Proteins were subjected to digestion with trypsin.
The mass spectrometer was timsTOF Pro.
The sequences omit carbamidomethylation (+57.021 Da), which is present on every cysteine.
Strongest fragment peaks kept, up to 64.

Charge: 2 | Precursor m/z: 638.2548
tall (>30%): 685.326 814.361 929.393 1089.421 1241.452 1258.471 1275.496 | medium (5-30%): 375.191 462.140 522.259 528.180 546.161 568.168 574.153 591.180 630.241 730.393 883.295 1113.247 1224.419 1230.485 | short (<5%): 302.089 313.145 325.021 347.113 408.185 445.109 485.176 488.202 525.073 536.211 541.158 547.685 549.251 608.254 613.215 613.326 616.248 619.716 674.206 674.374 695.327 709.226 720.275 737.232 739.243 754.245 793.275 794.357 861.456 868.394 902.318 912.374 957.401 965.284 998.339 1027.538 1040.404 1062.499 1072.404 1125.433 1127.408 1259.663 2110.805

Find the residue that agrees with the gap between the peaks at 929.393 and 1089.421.
It works out to 160.028, which fits cysteine (C) with carbamidomethylation (residue mass 160.031).

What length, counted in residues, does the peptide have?
9 amino acid residues.

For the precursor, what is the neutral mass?
Result 1274.495 Da; calc: (m/z − 1.00728) × 2.

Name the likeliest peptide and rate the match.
{"WCDEYFNNK": "very strong"}

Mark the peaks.
375.19	y3 +NNK
522.26	y4 +F
685.33	y5 +Y
814.36	y6 +E
929.39	y7 +D
1089.42	y8 +C
347.11	b2 +WC
462.14	b3 +D
591.18	b4 +E
754.25	b5 +Y
912.37	y7-NH3
1072.40	y8-NH3
536.21	y8-H2O²⁺
883.30	b6-H2O
998.34	b7-NH3
1275.50	parent
568.17	int. CDEY

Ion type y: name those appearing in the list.
y3, y4, y5, y6, y7 and y8.

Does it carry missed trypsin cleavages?
No missed sites.

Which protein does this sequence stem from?
coproporphyrinogen oxidase (PDIGIT_LOCUS3961, A0A9W4U8T4), residues 291 to 299.

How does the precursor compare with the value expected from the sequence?
Against the calculated m/z of 638.2586, the error is -5.9 ppm.